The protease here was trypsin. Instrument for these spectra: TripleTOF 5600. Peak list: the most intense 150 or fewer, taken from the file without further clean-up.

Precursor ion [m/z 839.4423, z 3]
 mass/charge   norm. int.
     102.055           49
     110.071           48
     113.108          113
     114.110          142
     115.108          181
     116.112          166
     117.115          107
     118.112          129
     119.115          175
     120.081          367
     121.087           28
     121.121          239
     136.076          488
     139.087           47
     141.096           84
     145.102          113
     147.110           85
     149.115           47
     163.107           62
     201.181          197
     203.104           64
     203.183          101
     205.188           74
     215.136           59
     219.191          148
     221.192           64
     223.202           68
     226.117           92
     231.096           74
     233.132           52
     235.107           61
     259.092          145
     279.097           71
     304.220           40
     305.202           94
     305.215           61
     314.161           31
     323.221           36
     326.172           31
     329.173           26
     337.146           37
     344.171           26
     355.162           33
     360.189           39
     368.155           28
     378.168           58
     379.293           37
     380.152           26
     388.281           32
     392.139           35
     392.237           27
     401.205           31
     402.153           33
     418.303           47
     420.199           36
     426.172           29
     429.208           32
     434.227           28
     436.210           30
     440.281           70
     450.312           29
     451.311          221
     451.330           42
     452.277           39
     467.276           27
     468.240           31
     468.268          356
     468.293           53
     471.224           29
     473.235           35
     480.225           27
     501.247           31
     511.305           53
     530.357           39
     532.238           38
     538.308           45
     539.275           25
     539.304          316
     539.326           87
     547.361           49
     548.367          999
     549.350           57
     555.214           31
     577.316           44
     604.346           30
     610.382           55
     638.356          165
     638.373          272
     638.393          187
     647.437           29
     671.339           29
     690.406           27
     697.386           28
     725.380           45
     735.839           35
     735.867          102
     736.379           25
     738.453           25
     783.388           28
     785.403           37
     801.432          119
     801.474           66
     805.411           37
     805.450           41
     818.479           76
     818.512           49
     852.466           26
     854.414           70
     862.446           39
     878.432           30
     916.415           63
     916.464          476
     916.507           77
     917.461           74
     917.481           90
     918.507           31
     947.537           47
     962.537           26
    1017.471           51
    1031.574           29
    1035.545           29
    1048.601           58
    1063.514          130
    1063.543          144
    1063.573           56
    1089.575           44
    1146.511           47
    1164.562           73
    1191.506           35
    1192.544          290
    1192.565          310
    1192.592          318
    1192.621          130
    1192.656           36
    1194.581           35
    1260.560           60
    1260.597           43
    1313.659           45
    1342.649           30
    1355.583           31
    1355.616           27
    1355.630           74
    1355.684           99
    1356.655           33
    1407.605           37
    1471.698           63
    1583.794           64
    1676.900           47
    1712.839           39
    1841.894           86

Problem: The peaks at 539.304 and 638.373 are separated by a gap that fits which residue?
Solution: Gap: 99.069 | Match: valine (V) | Residue mass: 99.068

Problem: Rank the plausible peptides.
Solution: [+304.2054]-YAVYDFEYLTEGNVPK[+304.2054] (prob. 0.99)

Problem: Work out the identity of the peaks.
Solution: {"102.06": "Imm-E", "113.11": "tag reporter", "114.11": "tag reporter", "115.11": "tag reporter", "116.11": "tag reporter", "117.12": "tag reporter", "118.11": "tag reporter", "119.12": "tag reporter", "121.12": "tag reporter", "136.08": "Imm-Y", "215.14": "internal LT", "231.10": "internal TE", "279.10": "internal YD", "392.14": "internal DFE", "440.28": "a1", "451.31": "y1", "468.27": "b1", "511.31": "a2", "530.36": "y2-H2O", "539.30": "b2", "548.37": "y2", "610.38": "a3", "638.37": "b3", "647.44": "y3", "801.43": "b4", "801.47": "y5-NH3", "818.51": "y5", "916.46": "b5", "917.46": "b5 isotope", "947.54": "y6", "1031.57": "y7-NH3", "1048.60": "y7", "1063.54": "b6", "1192.59": "b7", "1355.63": "b8", "1583.79": "y11-NH3"}

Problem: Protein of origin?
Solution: ADF-H domain-containing protein (Ahy_B03g061643, A0A444ZRA0), residues 82 to 97 (not unique: other genes encoding it, 1).

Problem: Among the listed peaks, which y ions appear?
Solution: y1, y2, y3, y5, y6 and y7.